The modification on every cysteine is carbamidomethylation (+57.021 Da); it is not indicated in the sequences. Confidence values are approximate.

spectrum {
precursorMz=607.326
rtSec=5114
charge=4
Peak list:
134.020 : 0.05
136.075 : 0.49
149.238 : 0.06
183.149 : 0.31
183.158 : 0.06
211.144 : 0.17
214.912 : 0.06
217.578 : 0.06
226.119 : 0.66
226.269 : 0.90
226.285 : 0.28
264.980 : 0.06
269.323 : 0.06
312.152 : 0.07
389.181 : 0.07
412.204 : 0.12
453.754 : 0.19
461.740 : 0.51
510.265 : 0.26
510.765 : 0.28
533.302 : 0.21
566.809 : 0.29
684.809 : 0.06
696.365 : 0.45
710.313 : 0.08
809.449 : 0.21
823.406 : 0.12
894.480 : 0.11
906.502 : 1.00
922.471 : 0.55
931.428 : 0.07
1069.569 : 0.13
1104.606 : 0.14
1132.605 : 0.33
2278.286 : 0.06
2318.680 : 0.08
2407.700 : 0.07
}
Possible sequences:
1) HDRDSVLVPIPQYPLYSASIR: 99%
Modifications: none
Theoretical neutral mass: 2425.2754 Da
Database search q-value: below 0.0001
Precursor neutral mass: 2425.275 Da
Order not fixed by the main ion series: H1-V6, P11-Q12, S17-R21
Labelled peaks: y5 (533.302), y6 (696.365), y7 (809.449), y8 (906.502), y8++ (453.754), y9 (1069.569), b6 (710.313), b7 (823.406), b7++ (412.204), b8 (922.471), b8++ (461.740), b9++ (510.265), b10 (1132.605), b10++ (566.809), a8 (894.480), a10 (1104.606), int(PI-CO) (183.149), int(PI) (211.144), int(PQ) (226.119), int(PQY) (389.181), imm Y (136.075), b9++ isotope (510.765)

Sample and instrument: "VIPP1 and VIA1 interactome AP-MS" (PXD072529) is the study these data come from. Species in the dataset: Synechocystis sp. PCC 6803 and Chlamydomonas reinhardtii. Experimental condition: extract: co-immunoprecipitation eluate, in-gel trypsin digest. The protein sample was treated with trypsin for digestion. Method used for fragmentation: HCD.